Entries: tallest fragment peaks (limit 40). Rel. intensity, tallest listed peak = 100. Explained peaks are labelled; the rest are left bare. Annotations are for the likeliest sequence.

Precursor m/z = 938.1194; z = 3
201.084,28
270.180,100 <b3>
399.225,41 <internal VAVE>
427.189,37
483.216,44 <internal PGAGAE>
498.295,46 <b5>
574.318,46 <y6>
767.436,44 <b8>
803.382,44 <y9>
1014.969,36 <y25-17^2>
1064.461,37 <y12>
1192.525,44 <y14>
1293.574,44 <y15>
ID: VVAVEPTAPGAGAEGAAATGAGGM[+15.9949]GGDAGAVEK
Conf.: highly likely
Runners-up: nothing close
Chemical formula: C116H190N34O45S
Precursor error: +0.7 ppm
Intensity explained: 89%
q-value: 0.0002
Protein match: Flavin-containing monooxygenase (CHLRE_03g167150v5, A0A2K3DWT2)
Location: 140-172
Observed mass: 2811.336 Da

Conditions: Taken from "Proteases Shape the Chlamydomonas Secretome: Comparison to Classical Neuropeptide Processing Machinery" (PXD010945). The specimen is from Chlamydomonas reinhardtii. Conditions of this sample: material: soluble secretome of mating gametes; extract: SDS-PAGE gel slice, tryptic digest. Protein digestion was performed with trypsin. For these measurements the instrument was Orbitrap Fusion.